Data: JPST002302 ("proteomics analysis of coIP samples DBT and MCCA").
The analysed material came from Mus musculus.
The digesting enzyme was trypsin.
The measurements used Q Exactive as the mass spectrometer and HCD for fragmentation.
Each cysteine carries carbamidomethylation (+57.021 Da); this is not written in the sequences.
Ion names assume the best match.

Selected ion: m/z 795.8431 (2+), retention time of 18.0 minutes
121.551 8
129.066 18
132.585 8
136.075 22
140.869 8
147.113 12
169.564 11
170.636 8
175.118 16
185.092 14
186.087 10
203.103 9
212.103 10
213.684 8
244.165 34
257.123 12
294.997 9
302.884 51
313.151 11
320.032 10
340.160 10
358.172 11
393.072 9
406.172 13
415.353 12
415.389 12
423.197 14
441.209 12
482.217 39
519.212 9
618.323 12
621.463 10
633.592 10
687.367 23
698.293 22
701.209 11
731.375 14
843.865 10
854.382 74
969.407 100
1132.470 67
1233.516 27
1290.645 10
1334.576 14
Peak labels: 129.066 = b2, 136.075 = Imm-Y, 175.118 = y1, 185.092 = int TT-H2O, 186.087 = int GQ, 203.103 = int TT, 257.123 = b3, 340.160 = b4-H2O, 358.172 = b4, 441.209 = b5-H2O, 482.217 = y3, 698.293 = y5, 854.382 = y7, 969.407 = y8, 1132.470 = y9, 1233.516 = y10, 1334.576 = y11
Possible peptides:
1. AGQTTYN[Deamidated]GVTDCFR: high
PTMs: deamidation on N7 | Theoretical neutral mass: 1589.6780 Da | Backbone bonds with an ion: 9 of 13 | Protein: Electrogenic aspartate/glutamate antiporter SLC25A13, mitochondrial (Slc25a13, Q9QXX4) | Precursor neutral mass: 1589.672 Da